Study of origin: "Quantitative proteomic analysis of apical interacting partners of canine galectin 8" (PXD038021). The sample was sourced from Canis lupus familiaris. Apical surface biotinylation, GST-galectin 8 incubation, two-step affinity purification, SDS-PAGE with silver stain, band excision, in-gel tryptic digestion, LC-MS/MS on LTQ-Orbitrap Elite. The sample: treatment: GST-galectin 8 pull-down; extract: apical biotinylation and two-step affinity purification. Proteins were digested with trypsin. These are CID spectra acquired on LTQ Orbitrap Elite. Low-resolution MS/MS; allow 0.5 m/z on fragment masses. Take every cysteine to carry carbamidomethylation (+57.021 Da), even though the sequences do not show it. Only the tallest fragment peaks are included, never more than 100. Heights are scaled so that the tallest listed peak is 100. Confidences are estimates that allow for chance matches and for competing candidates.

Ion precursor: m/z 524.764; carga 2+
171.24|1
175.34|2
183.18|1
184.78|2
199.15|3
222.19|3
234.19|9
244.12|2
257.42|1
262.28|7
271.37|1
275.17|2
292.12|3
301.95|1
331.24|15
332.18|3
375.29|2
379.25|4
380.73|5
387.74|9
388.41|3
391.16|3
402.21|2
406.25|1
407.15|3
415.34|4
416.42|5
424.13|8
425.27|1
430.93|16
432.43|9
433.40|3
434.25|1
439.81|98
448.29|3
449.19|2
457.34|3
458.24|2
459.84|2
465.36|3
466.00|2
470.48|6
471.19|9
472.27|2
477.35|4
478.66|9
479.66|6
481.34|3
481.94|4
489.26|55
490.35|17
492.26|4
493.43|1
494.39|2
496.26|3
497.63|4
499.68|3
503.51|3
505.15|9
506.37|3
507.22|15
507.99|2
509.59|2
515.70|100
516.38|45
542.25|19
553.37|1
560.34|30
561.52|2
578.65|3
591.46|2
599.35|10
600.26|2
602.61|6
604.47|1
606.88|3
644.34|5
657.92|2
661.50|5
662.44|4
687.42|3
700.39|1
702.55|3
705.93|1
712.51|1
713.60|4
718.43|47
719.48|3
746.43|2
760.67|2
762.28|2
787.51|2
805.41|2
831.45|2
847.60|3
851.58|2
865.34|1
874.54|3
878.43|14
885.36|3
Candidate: GLCGTAGGLSR
ID confidence: 50%
Could also be: GLCGTAGGISR, probability 50%
Neutral mass: 1047.513 Da
Matched peaks (best match): 262.28 -> y2 | 331.24 -> b3 | 415.34 -> y4-17 | 430.93 -> y9-18^2 | 432.43 -> y4 | 433.40 -> y4+i | 439.81 -> y9^2 | 471.19 -> b5-18 or y5-18 | 489.26 -> y5 or b5 | 515.70 -> prec-18^2 | 542.25 -> b6-18 or y6-18 | 560.34 -> y6 | 561.52 -> y6+i | 599.35 -> b7-18 | 600.26 -> b7-18+i | 644.34 -> y7-17 | 661.50 -> y7 | 718.43 -> y8 | 719.48 -> y8+i | 874.54 -> b10 | 878.43 -> y9